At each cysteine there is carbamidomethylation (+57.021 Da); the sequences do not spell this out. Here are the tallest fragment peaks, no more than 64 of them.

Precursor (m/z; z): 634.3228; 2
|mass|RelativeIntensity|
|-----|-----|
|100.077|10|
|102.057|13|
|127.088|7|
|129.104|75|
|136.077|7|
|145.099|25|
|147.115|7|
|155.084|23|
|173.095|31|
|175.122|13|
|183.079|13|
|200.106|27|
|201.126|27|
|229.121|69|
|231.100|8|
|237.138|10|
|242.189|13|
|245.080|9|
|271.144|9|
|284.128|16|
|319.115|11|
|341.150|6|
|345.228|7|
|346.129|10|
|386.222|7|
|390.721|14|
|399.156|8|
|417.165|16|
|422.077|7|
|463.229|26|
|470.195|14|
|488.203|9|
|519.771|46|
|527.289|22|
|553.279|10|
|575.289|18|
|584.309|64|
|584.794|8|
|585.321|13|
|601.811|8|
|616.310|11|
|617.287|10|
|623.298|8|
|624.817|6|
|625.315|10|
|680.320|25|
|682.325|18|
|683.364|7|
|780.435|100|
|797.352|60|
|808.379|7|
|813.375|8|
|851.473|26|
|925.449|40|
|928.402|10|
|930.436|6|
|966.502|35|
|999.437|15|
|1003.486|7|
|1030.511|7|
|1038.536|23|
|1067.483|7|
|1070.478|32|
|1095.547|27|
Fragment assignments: 780.44 [y8]; 584.31 [y6]; 966.50 [y10]; 173.10 [b2]; 1095.55 [y11]; 851.47 [y9]; 145.10 [a2]; 155.08 [b2-H2O]; 527.29 [y5]; 417.17 [b4]; 284.13 [b3-H2O]; 390.72 [y8^2]; 470.20 [b5-H2O]; 102.06 [E immonium]; 346.13 [internal TED]; 625.32 [prec-H2O^2]; 488.20 [b5]; 399.16 [b4-H2O]
Candidate: ATEDAPVGPGPKE
Assignment confidence: 99%
Elemental formula: C54H86N14O21
Calculated monoisotopic mass: 1266.6092 Da
Explained intensity: 37%
Bond coverage: 6 of 12
Peptide ends: one end was not made by the enzyme
Order not shown by the fragments: A1-T2, P6-V7, P9-E13

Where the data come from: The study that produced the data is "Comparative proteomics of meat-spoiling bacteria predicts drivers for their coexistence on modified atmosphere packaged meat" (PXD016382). Sample details: material: bacterial cells; medium: meat simulation medium; time: exponential growth phase. Protein digestion was performed with trypsin. The peptide ions were fragmented by HCD; the mass spectrometer was Q Exactive HF-X.